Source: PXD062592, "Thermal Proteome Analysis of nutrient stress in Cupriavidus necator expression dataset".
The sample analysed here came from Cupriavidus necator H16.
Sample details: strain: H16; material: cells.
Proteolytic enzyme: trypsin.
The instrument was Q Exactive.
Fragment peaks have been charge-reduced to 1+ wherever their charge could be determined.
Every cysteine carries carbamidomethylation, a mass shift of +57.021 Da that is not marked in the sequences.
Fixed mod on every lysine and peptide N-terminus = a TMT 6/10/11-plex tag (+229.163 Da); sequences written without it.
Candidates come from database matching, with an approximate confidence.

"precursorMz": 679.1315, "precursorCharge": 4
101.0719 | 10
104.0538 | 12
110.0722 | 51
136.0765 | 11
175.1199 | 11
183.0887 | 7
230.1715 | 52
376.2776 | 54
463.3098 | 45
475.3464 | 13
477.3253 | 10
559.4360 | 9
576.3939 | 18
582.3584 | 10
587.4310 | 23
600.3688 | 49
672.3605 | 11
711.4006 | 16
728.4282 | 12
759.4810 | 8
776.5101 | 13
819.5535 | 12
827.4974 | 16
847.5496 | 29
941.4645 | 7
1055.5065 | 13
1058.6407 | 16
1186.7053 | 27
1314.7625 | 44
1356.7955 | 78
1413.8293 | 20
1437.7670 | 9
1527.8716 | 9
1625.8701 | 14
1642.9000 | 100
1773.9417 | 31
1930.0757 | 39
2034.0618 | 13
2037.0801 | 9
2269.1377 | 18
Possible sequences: {"KPYPNQQVNDMIVQHSK": "confident"}
Mods: only the fixed ones
Chemical formula: C112[13C]12H200N29[15N]3O33S
Theoretical neutral mass: 2712.4990 Da
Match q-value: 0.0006
Protein match: 3-hydroxyacyl-CoA dehydrogenase (H16_A1526, Q0KBG3)
Location: 573-589
Organism: Cupriavidus necator
Neutral mass: 2712.497 Da
Ion assignments:
  101.0719 Q immonium
  104.0538 M immonium
  110.0722 H immonium
  136.0765 Y immonium
  230.1715 whole tag
  376.2776 y(1)
  463.3098 y(2)
  559.4360 a(1)
  582.3584 y(3)-H2O
  587.4310 b(1)
  600.3688 y(3)
  711.4006 y(4)-NH3
  728.4282 y(4)
  819.5535 a(3)
  827.4974 y(5)
  847.5496 b(3)
  1058.6407 b(5)
  1186.7053 b(6)
  1314.7625 b(7)
  1413.8293 b(8)
  1527.8716 b(9)
  1625.8701 b(10)-NH3
  1642.9000 b(10)
  1773.9417 b(11)